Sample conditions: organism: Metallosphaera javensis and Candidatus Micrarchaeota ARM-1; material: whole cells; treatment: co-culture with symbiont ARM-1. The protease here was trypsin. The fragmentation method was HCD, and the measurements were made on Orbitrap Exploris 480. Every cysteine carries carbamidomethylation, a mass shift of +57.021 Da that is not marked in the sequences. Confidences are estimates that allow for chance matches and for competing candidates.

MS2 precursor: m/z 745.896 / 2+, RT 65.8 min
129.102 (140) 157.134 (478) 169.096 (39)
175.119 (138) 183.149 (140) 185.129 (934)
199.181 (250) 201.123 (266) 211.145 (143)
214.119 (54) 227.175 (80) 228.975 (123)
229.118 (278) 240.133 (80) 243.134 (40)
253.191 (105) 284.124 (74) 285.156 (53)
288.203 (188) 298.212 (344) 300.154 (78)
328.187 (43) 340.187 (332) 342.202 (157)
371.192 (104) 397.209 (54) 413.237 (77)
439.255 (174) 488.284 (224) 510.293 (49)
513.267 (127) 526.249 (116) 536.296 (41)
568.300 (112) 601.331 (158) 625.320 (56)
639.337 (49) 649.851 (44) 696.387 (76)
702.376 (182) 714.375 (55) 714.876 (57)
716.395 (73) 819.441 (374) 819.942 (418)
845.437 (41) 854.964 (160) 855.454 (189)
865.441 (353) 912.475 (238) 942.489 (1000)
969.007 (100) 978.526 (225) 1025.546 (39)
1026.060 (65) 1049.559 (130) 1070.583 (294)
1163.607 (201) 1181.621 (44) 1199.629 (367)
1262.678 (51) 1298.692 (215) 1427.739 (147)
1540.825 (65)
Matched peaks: 175.119 = y1, 201.123 = a2, 229.118 = b2, 328.187 = b3, 513.267 = b5, 601.331 = y5, 702.376 = y6, 865.441 = y7, 978.526 = y8, 1049.559 = y9, 1163.607 = y10, 1262.678 = y11
Peptide candidates:
1. DIVNALYTPLSER 0.99
Elemental formula: C66H107N17O22
Calculated mass: 1489.7777 Da
Intensity explained: 19%
Bond coverage: 8 of 12
Measured neutral mass: 1489.777 Da
Residues the ladder does not order: D1-I2, P9-E12
Probably co-isolated: IALIDAPLEVEKPELDAEIR, 3+, precursor 745.41. Ions: 185.129 = b2, 288.203 = y2, 298.212 = b3, 488.284 = y4, 716.395 = y6, 845.437 = y7, 942.489 = y8, 1070.583 = y9, 1199.629 = y10, 1298.692 = y11, 1427.739 = y12, 1540.825 = y13